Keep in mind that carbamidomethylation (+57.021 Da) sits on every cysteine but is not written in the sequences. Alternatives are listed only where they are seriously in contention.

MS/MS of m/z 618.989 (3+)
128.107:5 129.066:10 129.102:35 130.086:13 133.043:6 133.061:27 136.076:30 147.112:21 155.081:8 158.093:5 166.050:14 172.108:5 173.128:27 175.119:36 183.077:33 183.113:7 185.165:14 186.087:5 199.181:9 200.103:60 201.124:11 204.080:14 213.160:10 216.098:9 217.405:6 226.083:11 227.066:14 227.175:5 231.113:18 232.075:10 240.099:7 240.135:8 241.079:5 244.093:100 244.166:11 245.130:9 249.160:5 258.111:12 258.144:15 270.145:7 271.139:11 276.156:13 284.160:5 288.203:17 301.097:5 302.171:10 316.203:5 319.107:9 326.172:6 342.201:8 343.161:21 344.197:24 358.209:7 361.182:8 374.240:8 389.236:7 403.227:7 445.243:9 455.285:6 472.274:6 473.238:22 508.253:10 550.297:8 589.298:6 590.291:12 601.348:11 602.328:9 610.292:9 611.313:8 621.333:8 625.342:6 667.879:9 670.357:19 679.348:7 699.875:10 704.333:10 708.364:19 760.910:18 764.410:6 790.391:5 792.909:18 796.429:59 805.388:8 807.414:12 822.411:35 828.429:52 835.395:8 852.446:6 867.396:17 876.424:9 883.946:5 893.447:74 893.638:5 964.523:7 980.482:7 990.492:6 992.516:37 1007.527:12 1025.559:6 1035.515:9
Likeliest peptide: AQAGEGVRPSPM(+15.99)QLELR
Certainty: 0.75
Neutral mass: 1853.945 Da
Peak labels: 200.103 (b2+); 796.429 (y15-CH4SO++); 828.429 (y15++); 175.119 (y1+); 183.077 (b2-NH3+); 760.910 (y14-CH4SO++); 792.909 (y14++); 288.203 (y2+); 271.139 (b3+); 699.875 (y12++); 667.879 (y12-CH4SO++); 172.108 (a2+); 883.946 (y16-NH3++); 158.093 (y1-NH3+)

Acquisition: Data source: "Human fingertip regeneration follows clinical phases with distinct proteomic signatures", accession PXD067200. This sample is of Homo sapiens origin. Recorded for this sample: material: wound fluid; clinical group: fingertip amputation wound; treatment: silicone finger cap. The proteins had been digested by trypsin. The measurements were made on Q Exactive HF.